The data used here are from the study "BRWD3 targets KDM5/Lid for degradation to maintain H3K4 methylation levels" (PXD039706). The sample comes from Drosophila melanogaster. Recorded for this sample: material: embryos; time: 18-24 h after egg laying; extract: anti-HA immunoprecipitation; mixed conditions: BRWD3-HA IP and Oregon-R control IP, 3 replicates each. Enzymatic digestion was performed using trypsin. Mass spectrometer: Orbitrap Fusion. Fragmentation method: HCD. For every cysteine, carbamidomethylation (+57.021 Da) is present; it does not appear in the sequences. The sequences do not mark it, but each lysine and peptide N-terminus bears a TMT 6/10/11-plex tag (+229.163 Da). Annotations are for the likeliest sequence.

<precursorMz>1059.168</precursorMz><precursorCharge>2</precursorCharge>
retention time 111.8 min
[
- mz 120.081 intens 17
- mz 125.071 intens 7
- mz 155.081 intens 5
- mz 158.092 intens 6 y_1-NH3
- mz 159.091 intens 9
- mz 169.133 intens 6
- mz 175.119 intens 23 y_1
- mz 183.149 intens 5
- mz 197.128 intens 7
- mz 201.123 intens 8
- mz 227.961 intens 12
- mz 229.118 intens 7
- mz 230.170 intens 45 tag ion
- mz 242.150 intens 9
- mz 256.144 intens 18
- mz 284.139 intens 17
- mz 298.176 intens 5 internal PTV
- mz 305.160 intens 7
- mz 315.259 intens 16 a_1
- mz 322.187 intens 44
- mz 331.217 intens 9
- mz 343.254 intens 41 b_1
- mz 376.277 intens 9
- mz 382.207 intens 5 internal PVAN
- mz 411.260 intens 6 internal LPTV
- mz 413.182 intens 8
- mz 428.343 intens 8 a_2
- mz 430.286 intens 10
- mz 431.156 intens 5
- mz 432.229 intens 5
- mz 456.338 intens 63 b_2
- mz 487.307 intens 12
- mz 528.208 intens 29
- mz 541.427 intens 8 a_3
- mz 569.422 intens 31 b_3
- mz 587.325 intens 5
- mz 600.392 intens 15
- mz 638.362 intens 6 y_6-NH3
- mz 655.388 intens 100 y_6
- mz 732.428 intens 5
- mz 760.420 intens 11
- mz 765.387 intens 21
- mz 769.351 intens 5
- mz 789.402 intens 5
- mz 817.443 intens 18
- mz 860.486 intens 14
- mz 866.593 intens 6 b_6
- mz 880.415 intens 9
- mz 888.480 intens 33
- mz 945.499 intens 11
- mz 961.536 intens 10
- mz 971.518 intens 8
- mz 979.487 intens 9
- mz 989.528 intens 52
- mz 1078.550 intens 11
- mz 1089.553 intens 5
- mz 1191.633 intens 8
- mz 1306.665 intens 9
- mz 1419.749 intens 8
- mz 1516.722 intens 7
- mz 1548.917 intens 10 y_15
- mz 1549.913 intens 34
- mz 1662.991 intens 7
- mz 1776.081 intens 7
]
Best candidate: LLLPTVLLLAADPVANVR
Posterior probability: 0.90
Theoretical neutral mass: 2116.3187 Da; Species: Drosophila melanogaster